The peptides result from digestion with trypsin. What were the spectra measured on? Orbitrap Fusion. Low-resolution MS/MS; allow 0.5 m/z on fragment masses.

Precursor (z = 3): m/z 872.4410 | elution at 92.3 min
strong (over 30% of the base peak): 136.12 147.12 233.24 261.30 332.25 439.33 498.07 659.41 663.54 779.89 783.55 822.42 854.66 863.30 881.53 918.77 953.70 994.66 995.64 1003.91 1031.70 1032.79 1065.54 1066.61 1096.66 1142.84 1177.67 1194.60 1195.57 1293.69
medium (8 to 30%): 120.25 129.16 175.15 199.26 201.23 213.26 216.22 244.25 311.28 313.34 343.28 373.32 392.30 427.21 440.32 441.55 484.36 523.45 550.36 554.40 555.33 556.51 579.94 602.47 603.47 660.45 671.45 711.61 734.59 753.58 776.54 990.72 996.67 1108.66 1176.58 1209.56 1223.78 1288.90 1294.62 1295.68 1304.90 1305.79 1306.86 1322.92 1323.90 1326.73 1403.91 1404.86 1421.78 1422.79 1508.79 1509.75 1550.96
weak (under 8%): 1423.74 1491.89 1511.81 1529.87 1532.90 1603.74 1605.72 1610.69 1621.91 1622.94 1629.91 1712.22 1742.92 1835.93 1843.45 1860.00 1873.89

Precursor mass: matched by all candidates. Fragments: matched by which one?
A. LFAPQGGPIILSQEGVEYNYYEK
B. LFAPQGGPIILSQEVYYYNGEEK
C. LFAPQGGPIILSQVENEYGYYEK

C; LFAPQGGPIILSQVENEYGYYEK. Tally of matched b and y ions: 19 for A, 17 for B and 21 for C.

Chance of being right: 99%
Fragment ions: {"y1": 147.12, "y3": 439.33, "y4": 602.47, "y5": 659.41, "y6": 822.42, "y8": 1065.54, "y9": 1194.60, "y10": 1293.69, "y11": 1421.78, "y12": 1508.79, "y13": 1621.91, "y20++": 1142.84, "b2": 261.30, "b3": 332.25, "b7": 671.45, "b9": 881.53, "b10": 994.66, "b11++": 554.40, "b13": 1322.92, "b15": 1550.96, "y1-H2O": 129.16, "y9-H2O": 1176.58, "y13-H2O": 1603.74, "b13-NH3": 1305.79, "b14-H2O": 1403.91, "b14-NH3": 1404.86, "b15-H2O": 1532.90, "a2": 233.24, "b14++ or y11++": 711.61, "immonium F": 120.25, "immonium Y": 136.12, "y5 isotope": 660.45, "b10 isotope": 995.64, "y8 isotope": 1066.61, "y9 isotope": 1195.57, "y10 isotope": 1294.62, "b13-NH3 isotope": 1306.86, "b13 isotope": 1323.90, "y11 isotope": 1422.79, "y12 isotope": 1509.75, "y13 isotope": 1622.94}